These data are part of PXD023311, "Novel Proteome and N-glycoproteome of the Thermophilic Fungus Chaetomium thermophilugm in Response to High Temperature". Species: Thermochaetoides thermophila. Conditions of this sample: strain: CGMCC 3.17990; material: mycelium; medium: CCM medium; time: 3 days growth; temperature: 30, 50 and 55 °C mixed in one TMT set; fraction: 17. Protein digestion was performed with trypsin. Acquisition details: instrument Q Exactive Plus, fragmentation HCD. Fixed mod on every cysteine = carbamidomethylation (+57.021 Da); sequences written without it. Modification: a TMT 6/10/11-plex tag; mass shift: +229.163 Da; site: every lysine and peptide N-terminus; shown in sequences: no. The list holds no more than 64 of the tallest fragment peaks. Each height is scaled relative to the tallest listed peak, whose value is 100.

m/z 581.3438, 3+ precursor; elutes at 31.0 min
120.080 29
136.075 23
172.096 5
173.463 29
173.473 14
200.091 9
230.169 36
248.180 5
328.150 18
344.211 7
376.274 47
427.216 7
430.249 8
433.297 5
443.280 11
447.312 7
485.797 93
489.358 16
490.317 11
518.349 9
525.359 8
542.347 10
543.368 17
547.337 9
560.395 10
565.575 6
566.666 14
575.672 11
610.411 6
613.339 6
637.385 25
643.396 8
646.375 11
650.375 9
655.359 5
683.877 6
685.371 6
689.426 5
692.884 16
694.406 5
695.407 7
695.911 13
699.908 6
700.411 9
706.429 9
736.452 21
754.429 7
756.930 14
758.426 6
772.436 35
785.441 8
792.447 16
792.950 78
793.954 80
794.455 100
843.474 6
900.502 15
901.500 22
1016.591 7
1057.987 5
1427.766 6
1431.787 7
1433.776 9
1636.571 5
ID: no peptide assigned
Precursor neutral mass: 1741.010 Da